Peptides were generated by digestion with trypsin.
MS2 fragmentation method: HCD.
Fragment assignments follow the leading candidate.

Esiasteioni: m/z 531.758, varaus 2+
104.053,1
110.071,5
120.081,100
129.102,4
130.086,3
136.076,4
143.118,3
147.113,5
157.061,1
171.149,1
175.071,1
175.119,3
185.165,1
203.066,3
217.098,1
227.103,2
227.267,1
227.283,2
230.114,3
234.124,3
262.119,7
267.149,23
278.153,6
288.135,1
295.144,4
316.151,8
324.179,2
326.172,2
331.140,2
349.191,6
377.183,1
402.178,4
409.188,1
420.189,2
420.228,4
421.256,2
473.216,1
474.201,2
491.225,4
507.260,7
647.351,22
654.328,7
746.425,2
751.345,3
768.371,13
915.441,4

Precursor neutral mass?
Using (m/z − 1.00728) × 2, the mass is 1061.501 Da.

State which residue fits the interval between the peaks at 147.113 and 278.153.
That is a gap of 131.040, so it matches methionine (M) (residue mass 131.040).

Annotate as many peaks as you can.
[(147.113, "y1"), (278.153, "y2"), (349.191, "y3"), (420.228, "y4"), (507.260, "y5"), (654.328, "y6"), (768.371, "y7"), (915.441, "y8"), (295.144, "b2"), (409.188, "b3"), (129.102, "y1-18"), (130.086, "y1-17"), (751.345, "y7-17"), (267.149, "a2"), (230.114, "internal SAA"), (234.124, "internal FN-28"), (262.119, "internal FN"), (377.183, "internal FSAA"), (420.189, "internal NFSA"), (104.053, "imm M"), (120.081, "imm F")]

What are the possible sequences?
{"FFNFSAAMK": 0.99}

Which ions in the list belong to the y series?
y1, y2, y3, y4, y5, y6, y7 and y8.